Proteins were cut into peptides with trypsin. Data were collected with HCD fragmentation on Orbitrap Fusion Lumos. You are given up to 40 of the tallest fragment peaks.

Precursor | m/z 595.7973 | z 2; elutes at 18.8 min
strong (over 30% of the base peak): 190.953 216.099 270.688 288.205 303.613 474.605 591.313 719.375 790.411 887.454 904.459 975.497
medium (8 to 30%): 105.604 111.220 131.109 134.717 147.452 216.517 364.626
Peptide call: TNANAQTSDLR
ID confidence: 99%
Lower-ranked matches: none found
Modifications: none | Theoretical neutral mass: 1189.5687 Da | Mass error: +9.5 ppm | Cleavages seen: 6 of 10 | Neutral mass: 1189.580 Da | Residues whose order the peaks leave open: T1-N2, T7-D9, L10-R11
Fragment ions: y9 = 975.497; y5 = 591.313; b2 = 216.099; y2 = 288.205; y8 = 904.459; y6 = 719.375; y7 = 790.411